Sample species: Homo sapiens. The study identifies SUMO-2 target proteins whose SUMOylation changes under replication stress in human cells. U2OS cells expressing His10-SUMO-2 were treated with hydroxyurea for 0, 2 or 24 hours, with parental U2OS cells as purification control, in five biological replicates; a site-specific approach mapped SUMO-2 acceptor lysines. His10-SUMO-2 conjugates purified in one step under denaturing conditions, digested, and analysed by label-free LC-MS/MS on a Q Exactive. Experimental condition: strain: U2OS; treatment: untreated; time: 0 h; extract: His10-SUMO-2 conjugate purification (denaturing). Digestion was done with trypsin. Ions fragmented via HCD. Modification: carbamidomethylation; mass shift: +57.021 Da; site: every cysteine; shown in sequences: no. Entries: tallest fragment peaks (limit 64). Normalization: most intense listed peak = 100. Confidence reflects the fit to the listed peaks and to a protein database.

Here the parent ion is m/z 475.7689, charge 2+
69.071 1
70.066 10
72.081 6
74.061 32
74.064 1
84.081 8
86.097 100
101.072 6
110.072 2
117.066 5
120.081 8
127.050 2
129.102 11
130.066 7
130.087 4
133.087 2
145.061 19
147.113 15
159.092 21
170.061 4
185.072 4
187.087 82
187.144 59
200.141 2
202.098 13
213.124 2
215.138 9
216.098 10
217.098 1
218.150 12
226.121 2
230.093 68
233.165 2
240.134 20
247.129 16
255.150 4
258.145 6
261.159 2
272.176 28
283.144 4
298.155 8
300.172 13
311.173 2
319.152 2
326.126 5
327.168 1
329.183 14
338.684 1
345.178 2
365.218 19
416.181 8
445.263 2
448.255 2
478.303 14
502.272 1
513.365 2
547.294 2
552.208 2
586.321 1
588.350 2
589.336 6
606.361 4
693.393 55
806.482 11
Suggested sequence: [Carbamyl]-TISQLFAK (99%)
Mods: carbamylation on the N-terminus; Chemical formula: C43H71N11O13; Mass error: -0.0 ppm; Intensity explained: 48%; Bonds covered: 7 of 7; Neutral mass: 949.523 Da; Order taken from the database: none
Peak assignments: [(147.113, "y1 +K"), (218.150, "y2 +A"), (365.218, "y3 +F"), (478.303, "y4 +L"), (606.361, "y5 +Q"), (693.393, "y6 +S"), (806.482, "y7 +I"), (145.061, "b1 +[Carbamyl]-T"), (258.145, "b2 +I"), (345.178, "b3 +S"), (586.321, "b5 +QL"), (129.102, "y1-H2O"), (130.087, "y1-NH3"), (200.141, "y2-H2O"), (589.336, "y5-NH3"), (338.684, "y6-NH3 2+"), (240.134, "b2-H2O"), (327.168, "b3-H2O"), (117.066, "a1"), (311.173, "internal-ISQ-H2O"), (329.183, "internal-ISQ"), (74.061, "immonium T"), (84.081, "immonium K-NH3"), (86.097, "immonium L/I"), (101.072, "immonium Q"), (120.081, "immonium F")]